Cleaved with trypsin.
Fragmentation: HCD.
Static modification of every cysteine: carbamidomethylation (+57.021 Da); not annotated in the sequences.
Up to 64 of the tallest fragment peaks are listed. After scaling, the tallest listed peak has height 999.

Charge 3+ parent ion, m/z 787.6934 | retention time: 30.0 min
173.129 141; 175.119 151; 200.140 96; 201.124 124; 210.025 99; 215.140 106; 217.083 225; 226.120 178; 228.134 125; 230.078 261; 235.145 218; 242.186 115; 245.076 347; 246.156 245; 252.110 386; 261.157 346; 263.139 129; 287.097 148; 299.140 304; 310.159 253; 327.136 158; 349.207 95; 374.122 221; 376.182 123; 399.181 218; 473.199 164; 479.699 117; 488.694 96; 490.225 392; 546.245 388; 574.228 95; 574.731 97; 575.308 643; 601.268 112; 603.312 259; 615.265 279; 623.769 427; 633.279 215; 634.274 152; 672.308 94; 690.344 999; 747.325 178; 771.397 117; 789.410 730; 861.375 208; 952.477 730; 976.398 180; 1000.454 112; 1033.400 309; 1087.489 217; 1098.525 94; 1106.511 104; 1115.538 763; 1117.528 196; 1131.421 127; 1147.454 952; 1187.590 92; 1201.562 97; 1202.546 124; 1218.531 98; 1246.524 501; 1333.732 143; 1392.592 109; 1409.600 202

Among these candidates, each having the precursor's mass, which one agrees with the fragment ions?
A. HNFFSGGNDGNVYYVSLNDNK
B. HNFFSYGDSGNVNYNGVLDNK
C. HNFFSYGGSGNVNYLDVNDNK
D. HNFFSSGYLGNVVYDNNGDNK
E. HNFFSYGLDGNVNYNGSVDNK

(A)

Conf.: very high
Annotated peaks:
- 261.157: y2
- 376.182: y3
- 490.225: y4
- 603.312: y5
- 690.344: y6
- 789.410: y7
- 952.477: y8
- 1115.538: y9
- 252.110: b2
- 399.181: b3
- 546.245: b4
- 633.279: b5
- 747.325: b7
- 861.375: b8
- 976.398: b9
- 488.694: b9^2+
- 1033.400: b10
- 1147.454: b11
- 574.228: b11^2+
- 1246.524: b12
- 623.769: b12^2+
- 1409.600: b13
- 473.199: y4-NH3
- 771.397: y7-H2O
- 1098.525: y9-NH3
- 615.265: b5-H2O
- 479.699: b9-H2O^2+
- 1218.531: a12
- 173.129: int. SL-CO
- 200.140: int. LN-CO
- 201.124: int. SL
- 228.134: int. LN
- 230.078: int. ND
- 235.145: int. VY-CO
- 263.139: int. VY
- 287.097: int. GND
- 299.140: int. YY-CO
- 327.136: int. YY
- 574.731: b11^2+ 13C